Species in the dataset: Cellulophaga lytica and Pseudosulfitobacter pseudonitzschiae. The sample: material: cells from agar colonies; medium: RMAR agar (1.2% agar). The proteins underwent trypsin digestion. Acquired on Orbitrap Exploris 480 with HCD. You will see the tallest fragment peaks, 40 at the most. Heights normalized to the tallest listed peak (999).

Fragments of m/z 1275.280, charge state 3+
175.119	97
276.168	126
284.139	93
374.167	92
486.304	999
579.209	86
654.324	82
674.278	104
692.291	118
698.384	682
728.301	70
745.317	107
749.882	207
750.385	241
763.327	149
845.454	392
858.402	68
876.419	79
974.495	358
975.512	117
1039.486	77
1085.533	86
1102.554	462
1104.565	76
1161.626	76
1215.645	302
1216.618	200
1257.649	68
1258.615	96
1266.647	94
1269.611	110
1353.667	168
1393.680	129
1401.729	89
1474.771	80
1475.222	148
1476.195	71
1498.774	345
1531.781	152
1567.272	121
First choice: SSSGMELALYSKVGMGDGQQANNPWLQEFPDPITR
Confidence in the match: 0.90
Elemental formula: C166H255N45O55S2
Calculated monoisotopic mass: 3822.7982 Da
Protein: 4Fe-4S ferredoxin iron-sulfur binding domain-containing protein (Celly_1857, F0RCI3)
Location: 569-603
Observed mass: 3822.818 Da
Residues whose order the peaks leave open: S1-E6, S11-V13, G14-N23, P30-D31, P32-I33
Assignments:
175.119	97 = y1
276.168	126 = y2
284.139	93 = int PW
374.167	92 = ?
486.304	999 = y4
579.209	86 = b6
654.324	82 = int PWLQE
674.278	104 = b7-H2O
692.291	118 = b7
698.384	682 = y6
728.301	70 = ?
745.317	107 = b8-H2O
749.882	207 = y12++
750.385	241 = y12++ isotope
763.327	149 = b8
845.454	392 = y7
858.402	68 = b9-H2O
876.419	79 = b9
974.495	358 = y8
975.512	117 = ?
1039.486	77 = b10
1085.533	86 = y9-NH3
1102.554	462 = y9
1104.565	76 = ?
1161.626	76 = ?
1215.645	302 = y10
1216.618	200 = ?
1257.649	68 = ?
1258.615	96 = ?
1266.647	94 = ?
1269.611	110 = precursor-NH3+++
1353.667	168 = b13
1393.680	129 = b14-NH3
1401.729	89 = y11
1474.771	80 = ?
1475.222	148 = ?
1476.195	71 = ?
1498.774	345 = y12
1531.781	152 = ?
1567.272	121 = ?